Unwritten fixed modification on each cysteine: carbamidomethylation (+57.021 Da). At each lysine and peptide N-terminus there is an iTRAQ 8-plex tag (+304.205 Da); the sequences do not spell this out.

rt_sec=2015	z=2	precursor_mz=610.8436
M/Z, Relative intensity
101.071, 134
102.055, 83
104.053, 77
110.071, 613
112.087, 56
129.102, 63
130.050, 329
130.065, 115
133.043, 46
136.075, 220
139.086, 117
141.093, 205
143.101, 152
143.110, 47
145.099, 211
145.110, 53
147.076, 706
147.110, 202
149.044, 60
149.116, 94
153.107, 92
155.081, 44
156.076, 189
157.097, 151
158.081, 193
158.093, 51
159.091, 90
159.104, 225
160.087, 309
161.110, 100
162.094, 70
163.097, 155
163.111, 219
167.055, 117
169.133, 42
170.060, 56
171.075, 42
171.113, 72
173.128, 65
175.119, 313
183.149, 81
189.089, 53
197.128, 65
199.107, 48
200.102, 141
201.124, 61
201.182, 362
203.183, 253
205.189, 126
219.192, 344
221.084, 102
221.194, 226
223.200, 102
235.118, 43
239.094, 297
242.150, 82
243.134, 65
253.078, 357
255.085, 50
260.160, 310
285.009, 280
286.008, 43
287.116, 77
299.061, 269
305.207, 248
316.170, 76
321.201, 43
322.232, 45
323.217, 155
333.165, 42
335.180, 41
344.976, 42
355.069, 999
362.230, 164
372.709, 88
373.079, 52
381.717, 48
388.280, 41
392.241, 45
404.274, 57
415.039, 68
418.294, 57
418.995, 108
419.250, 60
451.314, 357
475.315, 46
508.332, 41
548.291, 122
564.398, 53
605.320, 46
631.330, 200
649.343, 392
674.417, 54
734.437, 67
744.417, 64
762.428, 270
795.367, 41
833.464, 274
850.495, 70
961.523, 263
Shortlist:
1. GGETIAQLQ, 0.99
Mods: only the fixed ones; Theoretical neutral mass: 1219.6715 Da; Mass error: +0.9 ppm; Bond coverage: 8 of 8; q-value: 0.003; Neutral mass: 1219.673 Da
Peak annotations: 147.08 = y_1; 260.16 = y_2; 362.23 = b_1; 419.25 = b_2; 548.29 = b_3; 649.34 = b_4; 762.43 = b_5; 833.46 = b_6; 961.52 = b_7; 130.05 = y_1-NH3; 242.15 = y_2-H2O; 243.13 = y_2-NH3; 631.33 = b_4-H2O; 744.42 = b_5-H2O; 734.44 = a_5; 101.07 = imm(Q); 102.06 = imm(E)

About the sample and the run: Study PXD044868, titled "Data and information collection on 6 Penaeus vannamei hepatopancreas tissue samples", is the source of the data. The biological material was derived from Penaeus vannamei. Enzymatic digestion was performed using trypsin. Acquisition instrument: Q Exactive HF.